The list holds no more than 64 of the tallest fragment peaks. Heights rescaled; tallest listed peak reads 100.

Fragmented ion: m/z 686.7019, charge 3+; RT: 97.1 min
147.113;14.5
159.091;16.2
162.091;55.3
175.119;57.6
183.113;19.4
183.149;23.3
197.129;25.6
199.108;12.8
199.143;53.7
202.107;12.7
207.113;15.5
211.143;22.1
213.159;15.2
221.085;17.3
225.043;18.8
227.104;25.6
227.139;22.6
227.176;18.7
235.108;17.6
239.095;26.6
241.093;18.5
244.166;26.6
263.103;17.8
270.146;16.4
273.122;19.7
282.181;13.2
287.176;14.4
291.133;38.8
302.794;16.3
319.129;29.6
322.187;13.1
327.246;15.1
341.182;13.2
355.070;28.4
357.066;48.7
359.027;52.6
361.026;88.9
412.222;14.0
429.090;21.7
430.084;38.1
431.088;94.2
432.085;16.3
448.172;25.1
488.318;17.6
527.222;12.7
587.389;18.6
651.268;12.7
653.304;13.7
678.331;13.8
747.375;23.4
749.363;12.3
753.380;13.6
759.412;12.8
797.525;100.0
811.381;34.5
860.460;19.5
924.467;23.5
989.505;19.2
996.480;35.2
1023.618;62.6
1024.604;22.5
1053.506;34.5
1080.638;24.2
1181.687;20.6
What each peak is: 175.12 [y_1 +R]; 488.32 [y_4 +SLL]; 587.39 [y_5 +V]; 797.53 [y_7 +PL]; 1023.62 [y_9 +PE]; 1080.64 [y_10 +G]; 1181.69 [y_11 +T]; 227.14 [b_2 +[+42.0106]-AL]; 341.18 [b_4 +GG]; 412.22 [b_5 +A]; 199.14 [a_2]; 273.12 [internal GGAS]
Candidate: [+42.0106]-ALGGASGGYTTGPEPLVSLLR (probable, 85%)
Matched intensity: 25% | Bond coverage: 10 of 20 | Stretches of unproven order: A1-L2, S6-T10, P13-E14, P15-L16, S18-L20

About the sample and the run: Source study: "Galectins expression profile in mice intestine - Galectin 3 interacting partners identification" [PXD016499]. Sample organism: Mus musculus. Sample conditions: strain: C57BL/6; material: jejunum enterocytes. Digested with trypsin. Fragmentation | HCD.